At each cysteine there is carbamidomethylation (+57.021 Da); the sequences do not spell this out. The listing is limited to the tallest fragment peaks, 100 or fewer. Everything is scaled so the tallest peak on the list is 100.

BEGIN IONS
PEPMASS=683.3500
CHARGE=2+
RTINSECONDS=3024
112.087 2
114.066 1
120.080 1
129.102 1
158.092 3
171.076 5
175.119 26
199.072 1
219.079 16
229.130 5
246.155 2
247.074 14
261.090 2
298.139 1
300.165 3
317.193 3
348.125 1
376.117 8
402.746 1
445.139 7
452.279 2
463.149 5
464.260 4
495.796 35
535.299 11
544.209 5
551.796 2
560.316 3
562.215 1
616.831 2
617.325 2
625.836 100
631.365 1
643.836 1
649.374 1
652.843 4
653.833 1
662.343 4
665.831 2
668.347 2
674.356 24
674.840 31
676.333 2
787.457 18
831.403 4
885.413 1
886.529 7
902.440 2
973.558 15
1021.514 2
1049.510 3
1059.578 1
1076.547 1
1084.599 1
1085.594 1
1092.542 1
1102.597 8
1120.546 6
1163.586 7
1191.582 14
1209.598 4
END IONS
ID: DMESVLRAFAAR (99%)
Modified residues: none
Elemental formula: C58H96N18O18S
Precursor error: -1.2 ppm
Explained intensity: 86%
Residues the ladder does not order: L6-R7
Peak annotations: 625.836 = y11++; 495.796 = y9++; 674.840 = prec-NH3++; 175.119 = y1; 787.457 = y7-NH3; 219.079 = a2; 973.558 = y9-NH3; 1191.582 = b11; 247.074 = b2; 535.299 = y5; 1102.597 = y10-NH3; 376.117 = b3; 445.139 = b4-H2O; 1163.586 = a11; 886.529 = y8-NH3; 1120.546 = b10; 463.149 = b4; 544.209 = b5-H2O; 229.130 = y2-NH3; 464.260 = y4; 831.403 = b7; 560.316 = y10++; 158.092 = y1-NH3; 1049.510 = b9; 317.193 = y3; 300.165 = y3-NH3; 902.440 = b8; 112.087 = imm. R-NH3; 617.325 = y11-NH3++; 452.279 = y8++; 246.155 = y2; 616.831 = y11-H2O++; 261.090 = internal ME; 1021.514 = a9; 402.746 = y7++; 1092.542 = a10; 562.215 = b5; 885.413 = b8-NH3; 120.080 = imm. F; 348.125 = a3

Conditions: Experimental condition: run type: standard. The spectra were recorded with HCD fragmentation. The peptides are synthetic standards.